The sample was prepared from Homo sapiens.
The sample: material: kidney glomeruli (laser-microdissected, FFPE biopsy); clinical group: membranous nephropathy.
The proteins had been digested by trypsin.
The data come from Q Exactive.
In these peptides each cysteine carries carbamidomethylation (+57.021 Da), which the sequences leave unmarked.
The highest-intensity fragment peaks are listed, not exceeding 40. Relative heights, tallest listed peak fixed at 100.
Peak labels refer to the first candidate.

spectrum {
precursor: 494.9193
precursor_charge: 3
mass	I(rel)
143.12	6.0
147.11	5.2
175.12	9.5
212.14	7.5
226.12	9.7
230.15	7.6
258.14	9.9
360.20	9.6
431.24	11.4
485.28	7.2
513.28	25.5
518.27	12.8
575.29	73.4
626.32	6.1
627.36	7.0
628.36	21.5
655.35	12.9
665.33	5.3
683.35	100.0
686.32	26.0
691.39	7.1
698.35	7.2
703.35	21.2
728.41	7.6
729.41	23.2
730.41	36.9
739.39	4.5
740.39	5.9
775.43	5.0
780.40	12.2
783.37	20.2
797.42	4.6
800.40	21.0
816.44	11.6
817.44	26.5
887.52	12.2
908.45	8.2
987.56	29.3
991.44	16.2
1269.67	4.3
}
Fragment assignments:
683.35: b7
575.29: y6
686.32: y7-17
513.28: b5
703.35: y7
800.40: y8
783.37: y8-17
655.35: a7
518.27: y5
780.40: b8
431.24: y4
226.12: PQ internal
360.20: y3
175.12: y1
908.45: b9
485.28: a5
626.32: b6
143.12: a2
665.33: b7-18
Proposed peptides:
1. GLRGEP(ox)GPQGSAGQR 0.90
Mods: oxidation on P6 | Molecular formula: C59H99N23O22 | Theoretical neutral mass: 1481.7335 Da | Precursor error: +1.7 ppm | Intensity explained: 60% | Backbone bonds with an ion: 9 of 14 | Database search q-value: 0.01 | Measured neutral mass: 1481.736 Da | Residues the ladder does not order: G1-E5, G13-Q14